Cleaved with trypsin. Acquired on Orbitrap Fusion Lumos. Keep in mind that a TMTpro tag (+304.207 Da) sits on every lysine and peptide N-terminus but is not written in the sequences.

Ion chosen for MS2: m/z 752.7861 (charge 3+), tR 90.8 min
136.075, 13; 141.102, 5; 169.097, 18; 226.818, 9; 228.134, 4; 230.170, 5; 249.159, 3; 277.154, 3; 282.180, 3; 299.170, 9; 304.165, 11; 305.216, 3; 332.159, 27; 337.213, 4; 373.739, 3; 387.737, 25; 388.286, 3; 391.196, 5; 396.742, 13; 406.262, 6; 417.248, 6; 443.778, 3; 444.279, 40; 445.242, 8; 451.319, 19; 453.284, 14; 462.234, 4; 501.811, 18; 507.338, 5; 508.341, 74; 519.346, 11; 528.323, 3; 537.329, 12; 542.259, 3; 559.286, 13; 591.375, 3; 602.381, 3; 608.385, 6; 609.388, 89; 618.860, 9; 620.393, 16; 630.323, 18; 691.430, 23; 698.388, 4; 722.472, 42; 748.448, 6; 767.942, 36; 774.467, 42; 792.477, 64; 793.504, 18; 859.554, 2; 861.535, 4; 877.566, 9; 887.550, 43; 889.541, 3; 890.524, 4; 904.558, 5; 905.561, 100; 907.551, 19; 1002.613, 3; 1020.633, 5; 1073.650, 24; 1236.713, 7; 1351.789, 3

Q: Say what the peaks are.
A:
y1 +K: 451.319
y2 +G: 508.341
y3 +T: 609.388
y4 +L: 722.472
y5 +A: 793.504
y6 +N: 907.551
y7 +L: 1020.633
y10 +PAY: 1351.789
b1 +T: 406.262
b2 +L: 519.346
b3 +T: 620.393
b4 +A: 691.430
b5 +T: 792.477
b6 +L: 905.561
b7 +P: 1002.613
b8 +A: 1073.650
b9 +Y: 1236.713
y3-18: 591.375
y6-18: 889.541
y6-17: 890.524
y9-18^2: 618.860
b3-18: 602.381
b5-18: 774.467
b6-18: 887.550
a6: 877.566
int PA-28: 141.102
int PA: 169.097
int LN: 228.134
int YL-28: 249.159
int YL: 277.154
int LPA: 282.180
int LNA: 299.170
int PAY: 332.159
int YLN: 391.196
int LPAY: 445.242
int AYLN: 462.234
int PAYLN: 559.286
int PAYLNA: 630.323
Imm-Y: 136.075
whole tag: 305.216

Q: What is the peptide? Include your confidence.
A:
* TLTATLPAYLNALTGK (99%)

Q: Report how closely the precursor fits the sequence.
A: We calculate m/z 752.7868, so the error is -0.9 ppm.

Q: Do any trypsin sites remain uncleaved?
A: No.

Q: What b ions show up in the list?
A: b1, b2, b3, b4, b5, b6, b7, b8 and b9.

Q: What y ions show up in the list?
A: y1, y2, y3, y4, y5, y6, y7 and y10.